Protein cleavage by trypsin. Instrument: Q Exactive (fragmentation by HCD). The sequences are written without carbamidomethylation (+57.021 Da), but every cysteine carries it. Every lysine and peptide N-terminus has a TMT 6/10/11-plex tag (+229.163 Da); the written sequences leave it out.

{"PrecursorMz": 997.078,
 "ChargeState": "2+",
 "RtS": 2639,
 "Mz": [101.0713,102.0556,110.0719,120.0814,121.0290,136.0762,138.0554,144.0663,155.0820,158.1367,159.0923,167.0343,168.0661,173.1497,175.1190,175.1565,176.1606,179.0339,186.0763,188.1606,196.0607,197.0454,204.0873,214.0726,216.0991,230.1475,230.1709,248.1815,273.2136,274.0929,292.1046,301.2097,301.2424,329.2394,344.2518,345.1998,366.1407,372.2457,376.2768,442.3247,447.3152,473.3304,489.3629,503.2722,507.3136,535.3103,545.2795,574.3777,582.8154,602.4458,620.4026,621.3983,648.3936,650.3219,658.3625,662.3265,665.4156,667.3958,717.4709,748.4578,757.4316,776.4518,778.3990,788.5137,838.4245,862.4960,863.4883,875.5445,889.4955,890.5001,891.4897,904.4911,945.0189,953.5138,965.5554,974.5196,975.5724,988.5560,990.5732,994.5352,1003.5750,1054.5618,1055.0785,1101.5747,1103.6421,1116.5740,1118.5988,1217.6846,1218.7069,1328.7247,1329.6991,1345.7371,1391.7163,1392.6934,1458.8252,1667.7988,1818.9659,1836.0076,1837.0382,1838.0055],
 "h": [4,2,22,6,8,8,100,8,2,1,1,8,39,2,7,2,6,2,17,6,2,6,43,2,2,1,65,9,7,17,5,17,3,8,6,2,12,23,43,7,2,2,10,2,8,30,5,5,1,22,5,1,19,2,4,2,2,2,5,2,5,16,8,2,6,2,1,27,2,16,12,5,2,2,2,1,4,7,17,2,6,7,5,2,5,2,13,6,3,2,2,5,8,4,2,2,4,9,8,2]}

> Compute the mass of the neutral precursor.
That works out to 1992.141 Da: (m/z − 1.00728) × 2.

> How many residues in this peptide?
The peptide has 14 residues.

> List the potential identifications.
AAYLQNLN[Deamidated]SADLLK
Match confidence: very high, 99%

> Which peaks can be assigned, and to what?
101.0713: imm. Q | 136.0762: imm. Y | 230.1709: cleaved tag | 273.2136: a1 | 301.2097: b1 | 344.2518: a2 | 372.2457: b2 | 376.2768: y1 | 489.3629: y2 | 507.3136: a3 | 535.3103: b3 | 602.4458: y3 | 620.4026: a4 | 648.3936: b4 | 717.4709: y4 | 748.4578: a5 | 776.4518: b5 | 788.5137: y5 | 862.4960: a6 | 875.5445: y6 | 890.5001: b6 | 988.5560: prec-NH3^2 | 990.5732: y7 | 1003.5750: b7 | 1101.5747: b8-NH3 | 1103.6421: y8 | 1118.5988: b8 | 1217.6846: y9 | 1328.7247: y10-NH3 | 1345.7371: y10 | 1391.7163: b11 | 1458.8252: y11

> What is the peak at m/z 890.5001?
At m/z 890.5001: b6, corresponding to the first 6 residues (AAYLQN), charge 1+.